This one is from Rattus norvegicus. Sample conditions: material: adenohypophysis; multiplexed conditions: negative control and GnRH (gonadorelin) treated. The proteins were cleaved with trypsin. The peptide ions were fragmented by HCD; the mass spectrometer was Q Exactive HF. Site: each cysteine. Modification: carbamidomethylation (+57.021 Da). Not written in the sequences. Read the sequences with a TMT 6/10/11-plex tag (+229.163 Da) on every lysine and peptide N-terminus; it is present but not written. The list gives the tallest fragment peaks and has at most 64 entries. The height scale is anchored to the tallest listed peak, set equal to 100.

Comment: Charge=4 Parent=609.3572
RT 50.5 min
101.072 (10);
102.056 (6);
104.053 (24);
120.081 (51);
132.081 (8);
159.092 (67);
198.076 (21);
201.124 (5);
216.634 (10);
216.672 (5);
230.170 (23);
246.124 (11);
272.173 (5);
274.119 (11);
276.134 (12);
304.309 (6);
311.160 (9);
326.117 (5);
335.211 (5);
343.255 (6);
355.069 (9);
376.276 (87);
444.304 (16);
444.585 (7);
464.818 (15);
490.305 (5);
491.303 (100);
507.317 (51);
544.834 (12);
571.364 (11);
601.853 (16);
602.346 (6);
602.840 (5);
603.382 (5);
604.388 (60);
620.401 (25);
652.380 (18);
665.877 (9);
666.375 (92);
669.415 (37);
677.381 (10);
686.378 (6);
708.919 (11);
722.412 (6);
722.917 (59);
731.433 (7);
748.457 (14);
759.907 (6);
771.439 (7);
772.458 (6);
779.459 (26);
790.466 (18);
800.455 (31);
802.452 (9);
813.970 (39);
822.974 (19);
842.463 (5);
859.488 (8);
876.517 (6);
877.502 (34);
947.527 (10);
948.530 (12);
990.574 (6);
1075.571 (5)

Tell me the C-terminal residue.
Lysine, written K.

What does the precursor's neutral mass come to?
2433.400 Da, calculated as (m/z − 1.00728) × 4.

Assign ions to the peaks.
102.056	imm E
159.092	imm W
201.124	int IS
230.170	intact tag
246.124	int SW-CO
274.119	int SW
343.255	b1
376.276	y1
464.818	b4++
491.303	y2
544.834	b5++
571.364	b3
601.853	b6++
604.388	y3
666.375	b7++
722.917	b8++
772.458	y4-H2O
779.459	b9++
790.466	y4
813.970	b10-H2O++
822.974	b10++
859.488	y5-H2O
877.502	y5

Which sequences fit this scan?
1. ILDKCNEIISWLDK (confidence 99%)

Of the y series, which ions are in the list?
y1, y2, y3, y4 and y5.

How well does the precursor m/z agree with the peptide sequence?
The calculated value is m/z 609.3550, and the resulting error is +3.6 ppm.

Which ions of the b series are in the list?
b1, b3, b4, b5, b6, b7, b8, b9 and b10.